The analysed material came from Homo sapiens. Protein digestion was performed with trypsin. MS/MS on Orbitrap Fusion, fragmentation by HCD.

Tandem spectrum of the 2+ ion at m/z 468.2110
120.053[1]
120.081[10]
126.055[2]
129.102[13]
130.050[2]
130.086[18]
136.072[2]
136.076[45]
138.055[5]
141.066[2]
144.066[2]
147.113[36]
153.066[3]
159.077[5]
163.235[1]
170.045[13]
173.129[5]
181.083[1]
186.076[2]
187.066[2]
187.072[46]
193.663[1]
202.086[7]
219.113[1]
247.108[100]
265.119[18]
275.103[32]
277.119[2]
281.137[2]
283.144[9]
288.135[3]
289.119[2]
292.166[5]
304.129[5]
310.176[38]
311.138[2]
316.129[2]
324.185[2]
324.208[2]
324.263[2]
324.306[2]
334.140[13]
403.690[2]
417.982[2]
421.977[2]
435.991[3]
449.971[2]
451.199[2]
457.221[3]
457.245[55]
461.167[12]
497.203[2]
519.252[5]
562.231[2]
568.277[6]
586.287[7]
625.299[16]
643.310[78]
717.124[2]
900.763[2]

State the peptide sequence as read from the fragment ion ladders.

A neutral mass of 934.407 Da follows from the precursor at m/z 468.2110 with charge 2+.

For the y series, read from the C-terminus and start from water plus a proton (19.018):
y1 147.113: +128.095 = K
y2 310.176: +163.063 = Y
y3 457.245: +147.069 = F
y4 586.287: +129.042 = E
y5 643.310: +57.023 = G
Spacing between the final y ion and MH+: 292.10 = a gap, perhaps E + Y

Result: [292.10 Da]GEFYK, incomplete where a mass is shown.

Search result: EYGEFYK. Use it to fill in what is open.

292.10 Da is EY, whose residues add up to 292.106.
Total: 934.407 Da calculated, 934.407 Da from the precursor.

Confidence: high, 99%
Annotation: Imm-F (120.081), y1-18 (129.102), y1-17 (130.086), Imm-Y (136.076), y1 (147.113), internal GE-28 (159.077), internal GE (187.072), a2 (265.119), b2-18 (275.103), internal EF (277.119), internal FY-28 (283.144), y2-18 (292.166), y2 (310.176), internal FY (311.138), internal GEF-18 (316.129), internal GEF (334.140), y6(2+) (403.690), y3 (457.245), b4-18 (461.167), internal YGEF (497.203), y4-18 (568.277), y4 (586.287), y5-18 (625.299), y5 (643.310)